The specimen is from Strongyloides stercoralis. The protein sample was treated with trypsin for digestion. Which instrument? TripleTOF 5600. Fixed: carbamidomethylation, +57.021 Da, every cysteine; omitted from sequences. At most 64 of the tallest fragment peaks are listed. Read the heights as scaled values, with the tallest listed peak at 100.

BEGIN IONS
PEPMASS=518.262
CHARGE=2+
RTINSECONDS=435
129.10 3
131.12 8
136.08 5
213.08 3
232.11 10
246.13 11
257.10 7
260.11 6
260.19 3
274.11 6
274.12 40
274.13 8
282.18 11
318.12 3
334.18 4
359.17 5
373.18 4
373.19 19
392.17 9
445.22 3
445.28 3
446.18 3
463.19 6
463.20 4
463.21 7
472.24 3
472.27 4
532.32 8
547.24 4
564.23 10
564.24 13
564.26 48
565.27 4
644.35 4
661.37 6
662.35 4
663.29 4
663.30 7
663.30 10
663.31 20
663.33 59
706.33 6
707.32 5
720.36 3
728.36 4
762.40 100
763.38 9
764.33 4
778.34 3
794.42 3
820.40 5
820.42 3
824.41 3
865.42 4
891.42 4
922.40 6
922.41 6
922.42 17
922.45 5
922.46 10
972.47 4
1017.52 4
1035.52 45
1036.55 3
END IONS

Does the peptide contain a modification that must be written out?
None to report.

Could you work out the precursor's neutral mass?
Neutral mass = 2 × (m/z − 1.00728) = 1034.509 Da.

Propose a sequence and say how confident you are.
ICVVTAGCR [99%]

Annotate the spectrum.
232.11 y4++
246.13 a2
274.12 b2
318.12 y2-NH3
359.17 int CVV
373.19 b3
392.17 y3
446.18 y4-NH3
463.21 y4
547.24 y5-NH3
564.26 y5
644.35 b6
663.33 y6
762.40 y7
922.42 y8
1035.52 prec

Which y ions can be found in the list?
y3, y4, y5, y6, y7 and y8.

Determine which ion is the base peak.
You are looking at y7 at m/z 762.40, which corresponds to the last 7 residues (VVTAGCR), charge 1+.